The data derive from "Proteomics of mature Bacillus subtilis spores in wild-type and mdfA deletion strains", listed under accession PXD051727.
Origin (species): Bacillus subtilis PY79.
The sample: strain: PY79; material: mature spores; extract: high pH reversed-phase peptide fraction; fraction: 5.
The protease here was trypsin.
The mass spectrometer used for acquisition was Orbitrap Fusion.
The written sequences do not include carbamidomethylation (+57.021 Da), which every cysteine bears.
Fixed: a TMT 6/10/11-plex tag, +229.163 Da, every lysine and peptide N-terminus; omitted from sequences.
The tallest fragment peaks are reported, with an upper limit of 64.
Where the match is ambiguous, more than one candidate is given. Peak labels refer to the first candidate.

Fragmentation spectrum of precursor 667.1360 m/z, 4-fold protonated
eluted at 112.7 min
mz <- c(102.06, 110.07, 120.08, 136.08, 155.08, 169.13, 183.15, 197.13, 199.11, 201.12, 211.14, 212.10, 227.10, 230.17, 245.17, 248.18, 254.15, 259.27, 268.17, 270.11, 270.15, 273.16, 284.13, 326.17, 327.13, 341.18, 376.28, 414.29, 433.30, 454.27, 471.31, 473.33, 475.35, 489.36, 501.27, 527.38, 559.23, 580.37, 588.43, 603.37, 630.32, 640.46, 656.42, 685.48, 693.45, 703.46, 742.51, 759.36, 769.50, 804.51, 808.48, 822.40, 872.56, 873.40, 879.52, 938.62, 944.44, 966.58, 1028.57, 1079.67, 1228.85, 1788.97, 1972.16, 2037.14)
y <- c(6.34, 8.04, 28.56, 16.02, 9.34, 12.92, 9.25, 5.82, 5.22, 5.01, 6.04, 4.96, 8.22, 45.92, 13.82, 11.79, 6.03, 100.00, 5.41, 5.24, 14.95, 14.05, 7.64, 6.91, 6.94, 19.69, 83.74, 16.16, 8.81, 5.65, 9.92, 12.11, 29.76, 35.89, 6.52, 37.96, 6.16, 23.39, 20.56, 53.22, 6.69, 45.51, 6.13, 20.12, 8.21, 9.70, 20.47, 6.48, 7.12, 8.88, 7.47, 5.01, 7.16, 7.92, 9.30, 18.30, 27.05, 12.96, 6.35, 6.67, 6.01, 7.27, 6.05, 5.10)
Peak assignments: 376.28 y1+, 489.36 y2+, 588.43 y3+, 703.46 y4+, 804.51 y5+, 414.29 b2+, 527.38 b3+, 640.46 b4+, 966.58 b8+, 1079.67 b9+, 268.17 internal-LPG, 270.11 internal-PGD, 284.13 internal-GPE, 326.17 internal-PEV, 327.13 internal-PGDG, 102.06 immonium E, 230.17 whole tag
Call: IALLPGDGIGPEVLESATDVLK - 0.90
Mods: only the fixed ones
Cleavages seen: 10 of 21
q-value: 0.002
Residues whose order the peaks leave open: I1-A2, P5-G8, G10-A17